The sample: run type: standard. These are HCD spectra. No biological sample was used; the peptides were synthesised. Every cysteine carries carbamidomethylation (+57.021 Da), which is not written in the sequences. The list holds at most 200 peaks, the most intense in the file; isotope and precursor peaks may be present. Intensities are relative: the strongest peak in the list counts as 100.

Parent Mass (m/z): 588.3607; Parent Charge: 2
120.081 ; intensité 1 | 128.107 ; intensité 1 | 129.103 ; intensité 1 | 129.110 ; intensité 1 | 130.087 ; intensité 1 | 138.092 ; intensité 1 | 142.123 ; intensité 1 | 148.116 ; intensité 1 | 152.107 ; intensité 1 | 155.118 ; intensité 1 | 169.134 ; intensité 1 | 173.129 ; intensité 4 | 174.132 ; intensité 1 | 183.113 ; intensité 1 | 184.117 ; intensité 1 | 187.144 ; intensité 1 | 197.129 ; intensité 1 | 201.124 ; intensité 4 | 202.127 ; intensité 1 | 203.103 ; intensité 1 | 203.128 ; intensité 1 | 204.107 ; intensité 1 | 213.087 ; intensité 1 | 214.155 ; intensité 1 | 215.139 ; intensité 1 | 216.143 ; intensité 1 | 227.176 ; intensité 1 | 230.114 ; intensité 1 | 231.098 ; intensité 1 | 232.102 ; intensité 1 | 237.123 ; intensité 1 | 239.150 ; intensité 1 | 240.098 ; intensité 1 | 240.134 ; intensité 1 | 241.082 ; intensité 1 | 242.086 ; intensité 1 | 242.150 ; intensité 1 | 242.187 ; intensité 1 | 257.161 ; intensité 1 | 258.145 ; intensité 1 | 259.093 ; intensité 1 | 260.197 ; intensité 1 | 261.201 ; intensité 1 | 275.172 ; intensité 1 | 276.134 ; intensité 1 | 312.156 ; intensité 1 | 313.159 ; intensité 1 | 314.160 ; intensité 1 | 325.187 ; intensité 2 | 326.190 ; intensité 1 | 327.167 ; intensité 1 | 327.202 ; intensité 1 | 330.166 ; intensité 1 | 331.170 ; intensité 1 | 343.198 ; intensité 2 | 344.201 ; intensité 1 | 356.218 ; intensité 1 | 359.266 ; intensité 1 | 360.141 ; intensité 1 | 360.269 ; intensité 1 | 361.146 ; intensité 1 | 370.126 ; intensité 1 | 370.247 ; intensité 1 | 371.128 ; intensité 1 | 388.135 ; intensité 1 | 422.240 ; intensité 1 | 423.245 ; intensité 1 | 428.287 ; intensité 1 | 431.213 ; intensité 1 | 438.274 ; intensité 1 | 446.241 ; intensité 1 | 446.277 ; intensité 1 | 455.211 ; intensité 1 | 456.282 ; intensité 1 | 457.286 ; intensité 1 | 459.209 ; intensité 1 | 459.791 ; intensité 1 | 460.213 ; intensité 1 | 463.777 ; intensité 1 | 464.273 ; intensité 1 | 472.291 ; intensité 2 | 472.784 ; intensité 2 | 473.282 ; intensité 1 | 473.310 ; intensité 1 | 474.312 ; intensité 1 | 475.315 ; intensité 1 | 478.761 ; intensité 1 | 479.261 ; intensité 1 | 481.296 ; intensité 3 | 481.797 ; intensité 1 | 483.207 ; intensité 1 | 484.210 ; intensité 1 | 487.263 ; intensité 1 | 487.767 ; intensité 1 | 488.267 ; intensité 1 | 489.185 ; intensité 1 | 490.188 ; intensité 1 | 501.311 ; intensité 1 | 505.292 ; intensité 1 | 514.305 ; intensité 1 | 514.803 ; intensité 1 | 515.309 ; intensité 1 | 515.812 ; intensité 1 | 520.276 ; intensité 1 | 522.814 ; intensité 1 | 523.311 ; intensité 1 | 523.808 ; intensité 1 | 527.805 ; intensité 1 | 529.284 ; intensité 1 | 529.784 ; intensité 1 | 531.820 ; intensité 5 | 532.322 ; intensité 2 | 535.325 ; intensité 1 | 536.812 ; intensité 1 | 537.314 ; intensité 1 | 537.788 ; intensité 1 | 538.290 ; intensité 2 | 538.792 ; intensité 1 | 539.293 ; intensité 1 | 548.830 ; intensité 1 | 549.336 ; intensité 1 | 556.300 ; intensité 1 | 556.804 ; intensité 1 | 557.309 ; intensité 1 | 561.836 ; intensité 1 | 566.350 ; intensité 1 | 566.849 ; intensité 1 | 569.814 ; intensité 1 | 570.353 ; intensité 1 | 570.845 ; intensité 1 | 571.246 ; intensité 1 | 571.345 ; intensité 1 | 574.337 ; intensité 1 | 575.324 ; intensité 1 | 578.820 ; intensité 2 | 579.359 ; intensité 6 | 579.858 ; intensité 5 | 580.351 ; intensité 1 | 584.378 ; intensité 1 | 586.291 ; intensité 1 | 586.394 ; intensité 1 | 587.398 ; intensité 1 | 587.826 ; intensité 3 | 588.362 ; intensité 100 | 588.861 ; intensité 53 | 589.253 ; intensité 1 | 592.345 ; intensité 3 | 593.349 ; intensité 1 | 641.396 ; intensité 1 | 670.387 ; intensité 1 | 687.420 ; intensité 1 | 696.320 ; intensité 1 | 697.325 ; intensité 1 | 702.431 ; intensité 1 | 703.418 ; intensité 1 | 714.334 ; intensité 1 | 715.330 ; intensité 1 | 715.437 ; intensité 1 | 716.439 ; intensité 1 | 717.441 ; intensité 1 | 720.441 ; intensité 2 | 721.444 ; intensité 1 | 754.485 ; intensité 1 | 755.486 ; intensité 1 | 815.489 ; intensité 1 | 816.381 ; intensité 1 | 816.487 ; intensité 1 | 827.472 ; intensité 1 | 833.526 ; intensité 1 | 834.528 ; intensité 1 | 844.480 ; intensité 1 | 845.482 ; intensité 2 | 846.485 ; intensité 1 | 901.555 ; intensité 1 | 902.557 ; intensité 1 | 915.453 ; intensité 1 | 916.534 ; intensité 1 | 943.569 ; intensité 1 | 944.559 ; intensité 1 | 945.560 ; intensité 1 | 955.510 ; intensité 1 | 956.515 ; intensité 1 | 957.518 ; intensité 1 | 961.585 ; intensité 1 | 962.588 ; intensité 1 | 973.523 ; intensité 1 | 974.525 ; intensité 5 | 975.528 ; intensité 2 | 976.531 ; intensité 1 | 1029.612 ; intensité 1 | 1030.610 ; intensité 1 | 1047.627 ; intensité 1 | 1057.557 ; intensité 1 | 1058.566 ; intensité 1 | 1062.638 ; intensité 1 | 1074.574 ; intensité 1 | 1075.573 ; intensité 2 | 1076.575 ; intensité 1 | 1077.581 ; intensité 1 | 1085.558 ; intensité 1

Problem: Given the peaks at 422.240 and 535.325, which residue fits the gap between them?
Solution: The separation is 113.085, consistent with leucine or isoleucine (L/I) at residue mass 113.084.

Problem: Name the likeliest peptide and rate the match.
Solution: LTQIKGLFQK
How sure: 99%
Could also be: none found

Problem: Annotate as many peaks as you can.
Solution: imm F at 120.081, y1-H2O at 129.103, y1-NH3 at 130.087, a2 at 187.144, b2-H2O at 197.129, int(QI-CO) at 214.155, b2 at 215.139, b2 M+1 at 216.143, int(TQ) at 230.114, int(QI) at 242.150, int(IK) at 242.187, y2-H2O at 257.161, y2-NH3 at 258.145, y2 at 275.172, int(FQ) at 276.134, b3-H2O at 325.187, b3-H2O M+1 at 326.190, b3 at 343.198, b3 M+1 at 344.201, int(QIK) at 370.247, y3 at 422.240, y3 M+1 at 423.245, a4 at 428.287, b4-H2O at 438.274, int(GLFQ) at 446.241, int(KGLF) at 446.277, b4 at 456.282, b4 M+1 at 457.286, y8-NH3(2+) at 472.784, y8-NH3(2+) M+1 at 473.282, y8(2+) at 481.296, y8(2+) M+1 at 481.797, b9(2+) at 515.309, b9(2+) M+1 at 515.812, y9-H2O(2+) at 522.814, y9-H2O(2+) M+1 at 523.311, y9-H2O(2+) M+2 at 523.808, y9(2+) at 531.820, y9(2+) M+1 at 532.322, y4 at 535.325, y5-NH3 at 575.324, precursor-H2O(2+) at 579.359, precursor-H2O(2+) M+1 at 579.858, b5 at 584.378, precursor(2+) at 588.362, precursor(2+) M+1 at 588.861, y5 at 592.345, y5 M+1 at 593.349, b6 at 641.396, y6-NH3 at 703.418, y6 at 720.441, y6 M+1 at 721.444, b7 at 754.485, b7 M+1 at 755.486, y7 at 833.526, y7 M+1 at 834.528, b8 at 901.555, b8 M+1 at 902.557, y8-NH3 at 944.559, y8-NH3 M+1 at 945.560, y8 at 961.585, y8 M+1 at 962.588, b9 at 1029.612, b9 M+1 at 1030.610, y9 at 1062.638

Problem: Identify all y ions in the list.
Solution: y2, y3, y4, y5, y6, y7, y8 and y9.

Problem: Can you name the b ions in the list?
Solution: b2, b3, b4, b5, b6, b7, b8 and b9.

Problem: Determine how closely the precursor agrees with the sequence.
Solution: Using the theoretical m/z of 588.3610, one obtains an error of -0.5 ppm.